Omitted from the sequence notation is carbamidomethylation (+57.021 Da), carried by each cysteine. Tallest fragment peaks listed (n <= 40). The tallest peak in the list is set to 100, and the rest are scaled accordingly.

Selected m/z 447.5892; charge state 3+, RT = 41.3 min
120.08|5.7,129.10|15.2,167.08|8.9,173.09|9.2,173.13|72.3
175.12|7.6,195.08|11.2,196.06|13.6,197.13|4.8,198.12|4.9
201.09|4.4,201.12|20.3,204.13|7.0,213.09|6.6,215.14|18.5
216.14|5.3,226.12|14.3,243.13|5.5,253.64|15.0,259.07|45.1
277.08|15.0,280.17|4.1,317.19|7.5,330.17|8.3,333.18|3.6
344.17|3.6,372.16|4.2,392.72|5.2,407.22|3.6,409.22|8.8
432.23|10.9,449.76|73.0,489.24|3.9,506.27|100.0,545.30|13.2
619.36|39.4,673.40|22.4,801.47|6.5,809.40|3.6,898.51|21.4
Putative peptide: SLEIPQKLDAAR
Reliability: 0.99
Calculated mass: 1339.7460 Da
Intensity explained: 38%
From protein: Vitellogenin domain-containing protein (apobb.1, A0A8C4GX89)
Neutral mass: 1339.746 Da
Order not shown by the fragments: S1-L2, P5-Q6, L8-D9
Peak assignments:
120.08|5.7 (?),129.10|15.2 (?),167.08|8.9 (?),173.09|9.2 (?),173.13|72.3 (a2)
175.12|7.6 (y1),195.08|11.2 (?),196.06|13.6 (?),197.13|4.8 (?),198.12|4.9 (?)
201.09|4.4 (?),201.12|20.3 (b2),204.13|7.0 (?),213.09|6.6 (?),215.14|18.5 (?)
216.14|5.3 (?),226.12|14.3 (?),243.13|5.5 (?),253.64|15.0 (?),259.07|45.1 (?)
277.08|15.0 (?),280.17|4.1 (?),317.19|7.5 (y3),330.17|8.3 (b3),333.18|3.6 (?)
344.17|3.6 (?),372.16|4.2 (?),392.72|5.2 (y7-NH3^2),407.22|3.6 (?),409.22|8.8 (?)
432.23|10.9 (?),449.76|73.0 (y8^2),489.24|3.9 (?),506.27|100.0 (?),545.30|13.2 (y5)
619.36|39.4 (?),673.40|22.4 (y6),801.47|6.5 (?),809.40|3.6 (?),898.51|21.4 (y8)

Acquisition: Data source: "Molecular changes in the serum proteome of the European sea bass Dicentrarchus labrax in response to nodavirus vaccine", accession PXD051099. This sample is of Dicentrarchus labrax origin. The peptides come from proteins digested with trypsin. The measurements were made on Orbitrap Exploris 480.